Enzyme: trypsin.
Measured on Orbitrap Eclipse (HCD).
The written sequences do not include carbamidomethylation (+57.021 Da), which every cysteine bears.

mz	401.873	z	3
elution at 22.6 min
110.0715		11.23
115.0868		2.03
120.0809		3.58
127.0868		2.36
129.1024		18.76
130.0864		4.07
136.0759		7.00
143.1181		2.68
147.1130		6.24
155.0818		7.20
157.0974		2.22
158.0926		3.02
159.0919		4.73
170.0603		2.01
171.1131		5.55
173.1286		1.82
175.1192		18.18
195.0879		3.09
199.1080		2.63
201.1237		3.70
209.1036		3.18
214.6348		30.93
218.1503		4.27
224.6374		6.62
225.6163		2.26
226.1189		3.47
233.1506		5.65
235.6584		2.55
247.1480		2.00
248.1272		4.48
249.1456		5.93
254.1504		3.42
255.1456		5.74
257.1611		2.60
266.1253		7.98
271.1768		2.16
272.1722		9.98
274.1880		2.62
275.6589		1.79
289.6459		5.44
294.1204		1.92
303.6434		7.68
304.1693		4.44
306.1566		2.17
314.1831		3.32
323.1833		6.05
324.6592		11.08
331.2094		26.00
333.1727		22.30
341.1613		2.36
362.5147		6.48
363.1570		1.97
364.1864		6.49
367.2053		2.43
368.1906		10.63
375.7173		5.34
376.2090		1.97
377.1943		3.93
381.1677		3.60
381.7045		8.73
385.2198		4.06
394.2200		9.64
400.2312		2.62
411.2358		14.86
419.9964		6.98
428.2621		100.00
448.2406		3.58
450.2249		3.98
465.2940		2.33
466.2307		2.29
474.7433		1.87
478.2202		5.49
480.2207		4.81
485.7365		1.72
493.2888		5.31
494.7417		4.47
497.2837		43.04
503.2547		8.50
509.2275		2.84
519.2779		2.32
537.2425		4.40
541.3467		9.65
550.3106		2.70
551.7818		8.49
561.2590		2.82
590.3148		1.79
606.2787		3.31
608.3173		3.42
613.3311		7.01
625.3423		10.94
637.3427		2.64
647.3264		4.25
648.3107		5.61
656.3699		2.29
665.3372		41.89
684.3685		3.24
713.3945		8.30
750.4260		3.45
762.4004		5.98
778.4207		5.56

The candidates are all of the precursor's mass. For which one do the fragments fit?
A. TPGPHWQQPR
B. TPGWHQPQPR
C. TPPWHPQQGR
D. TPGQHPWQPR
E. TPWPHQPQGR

B; TPGWHQPQPR. Number of matched b and y ions: 7 for A, 12 for B, 4 for C, 7 for D and 4 for E.

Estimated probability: 99%
Peaks accounted for:
- 497.2837: y4
- 175.1192: y1
- 110.0715: immonium H
- 625.3423: y5
- 368.1906: y9 3+
- 272.1722: y2
- 381.7045: y6 2+
- 503.2547: y8 2+
- 551.7818: y9 2+
- 762.4004: y6
- 249.1456: y4 2+
- 255.1456: y2-NH3
- 171.1131: a2
- 478.2202: internal PGWH
- 159.0919: immonium W
- 494.7417: y8-NH3 2+
- 381.1677: internal GWH
- 608.3173: y5-NH3
- 606.2787: internal PGWHQ
- 158.0926: y1-NH3
- 509.2275: internal GWHQ
- 561.2590: b5-H2O
- 199.1080: b2
- 400.2312: y3
- 341.1613: internal PGW
- 466.2307: y7-NH3 2+
- 474.7433: y7 2+
Likely also present: KGHAVGDIPGVR [z=3] - y2 274.1880, b3 323.1833, y3 331.2094, b4 394.2200, y4 428.2621, b5 493.2888, y5 541.3467, b6 550.3106, y6 656.3699, b7 665.3372, y7 713.3945, b8 778.4207